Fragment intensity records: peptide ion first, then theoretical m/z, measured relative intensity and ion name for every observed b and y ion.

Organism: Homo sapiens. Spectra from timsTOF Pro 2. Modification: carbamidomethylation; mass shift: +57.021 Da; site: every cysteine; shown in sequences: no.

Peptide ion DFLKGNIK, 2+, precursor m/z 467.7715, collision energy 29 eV
260.197 (342) y2
263.103 (354) b2
431.261 (307) y4
504.282 (196) b4
559.356 (548) y5
561.303 (250) b5
672.440 (1000) y6
675.346 (274) b6
788.430 (116) b7

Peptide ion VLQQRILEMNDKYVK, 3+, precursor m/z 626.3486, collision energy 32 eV
213.160 (1000) b2
341.218 (613) b3
409.245 (873) y3
469.277 (578) b4
738.462 (268) b6
766.409 (310) y6
768.914 (535) y12²⁺
816.432 (774) b13²⁺
832.943 (690) y13²⁺
851.546 (451) b7
865.967 (591) b14²⁺
889.485 (599) y14²⁺
897.450 (726) y7
980.589 (289) b8
1026.492 (578) y8
1111.629 (423) b9

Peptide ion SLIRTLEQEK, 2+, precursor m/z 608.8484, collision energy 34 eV
276.155 (880) y2
404.214 (214) y3
470.309 (367) b4
533.257 (333) y4
571.356 (300) b5
646.341 (49) y5
684.440 (296) b6
747.388 (363) y6
813.483 (1000) b7
903.489 (397) y7
941.541 (315) b8
1016.573 (419) y8
1070.584 (360) b9